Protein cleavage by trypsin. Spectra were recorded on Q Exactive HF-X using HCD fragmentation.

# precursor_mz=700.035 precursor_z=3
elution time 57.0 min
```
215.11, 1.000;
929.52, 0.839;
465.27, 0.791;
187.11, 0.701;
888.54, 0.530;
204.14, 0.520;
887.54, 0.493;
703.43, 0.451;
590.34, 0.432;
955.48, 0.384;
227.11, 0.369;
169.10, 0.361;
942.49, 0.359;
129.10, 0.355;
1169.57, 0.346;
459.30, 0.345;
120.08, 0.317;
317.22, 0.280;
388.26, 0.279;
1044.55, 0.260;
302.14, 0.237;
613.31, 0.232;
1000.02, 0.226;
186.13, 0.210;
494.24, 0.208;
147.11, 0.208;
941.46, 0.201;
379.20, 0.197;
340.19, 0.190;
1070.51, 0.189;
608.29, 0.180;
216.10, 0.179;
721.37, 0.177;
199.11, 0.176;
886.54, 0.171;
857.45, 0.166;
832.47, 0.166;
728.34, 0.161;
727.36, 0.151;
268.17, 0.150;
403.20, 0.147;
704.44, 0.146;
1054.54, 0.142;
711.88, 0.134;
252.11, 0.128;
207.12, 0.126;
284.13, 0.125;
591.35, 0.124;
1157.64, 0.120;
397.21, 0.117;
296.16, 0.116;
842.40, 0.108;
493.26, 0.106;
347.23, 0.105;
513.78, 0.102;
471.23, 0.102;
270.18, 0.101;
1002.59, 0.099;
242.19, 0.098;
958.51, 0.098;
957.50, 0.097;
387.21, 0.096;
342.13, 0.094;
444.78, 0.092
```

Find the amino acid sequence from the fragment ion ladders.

A neutral mass of 2097.083 Da follows from the precursor at m/z 700.035 with charge 3+.

Here is the y series, read from the C-terminus and starting from water plus a proton (19.018):
y1 147.11: +128.09 = K
y2 204.14: +57.03 = G
y3 317.22: +113.08 = L/I
y4 388.26: +71.04 = A
y5 459.30: +71.04 = A
y6 590.34: +131.04 = M
y7 703.43: +113.09 = L/I
y8 832.47: +129.04 = E
y9 929.52: +97.05 = P
y10 1044.55: +115.03 = D
y11 1157.64: +113.09 = L/I
From the final y ion to the full peptide (MH+): 940.45 = a gap that this step does not resolve

b-ion ladder, read starting at the N-terminus, from a single proton (1.007):
b2 215.11: +214.10 = a gap that could be D + V
b3 302.14: +87.03 = S
b ion 941.46: +639.32 = a gap that this step does not resolve
b ion 1054.54: +113.08 = L/I
b ion 1169.57: +115.03 = D

Result: [214.10 Da]S[639.32 Da]LDPELMAALGK, incomplete where a mass is shown. Mass does not tell L from I, so L stands for either.

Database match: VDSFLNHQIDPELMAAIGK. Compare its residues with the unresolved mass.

214.10: VD, 214.095 by calculation
639.32: FLNHQ, 639.313 by calculation
The peptide's calculated mass is 2097.056 Da.

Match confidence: 99%
What each peak is:
| m/z | ion |
|---|---|
| 147.11 | y1 |
| 204.14 | y2 |
| 317.22 | y3 |
| 388.26 | y4 |
| 459.30 | y5 |
| 590.34 | y6 |
| 703.43 | y7 |
| 832.47 | y8 |
| 929.52 | y9 |
| 465.27 | y9²⁺ |
| 1044.55 | y10 |
| 1157.64 | y11 |
| 711.88 | y13²⁺ |
| 942.49 | y17²⁺ |
| 1000.02 | y18²⁺ |
| 215.11 | b2 |
| 302.14 | b3 |
| 941.46 | b8 |
| 471.23 | b8²⁺ |
| 1054.54 | b9 |
| 1169.57 | b10 |
| 129.10 | y1-H2O |
| 186.13 | y2-H2O |
| 513.78 | y10-H2O²⁺ |
| 284.13 | b3-H2O |
| 187.11 | a2 |
| 199.11 | internal-PE-CO |
| 227.11 | internal-PE |
| 252.11 | internal-NH |
| 340.19 | internal-PEL |
| 342.13 | internal-DPE |
| 387.21 | internal-LMAA |
| 493.26 | internal-LNHQ |
| 494.24 | internal-HQID |
| 613.31 | internal-PELMAA |
| 120.08 | immonium F |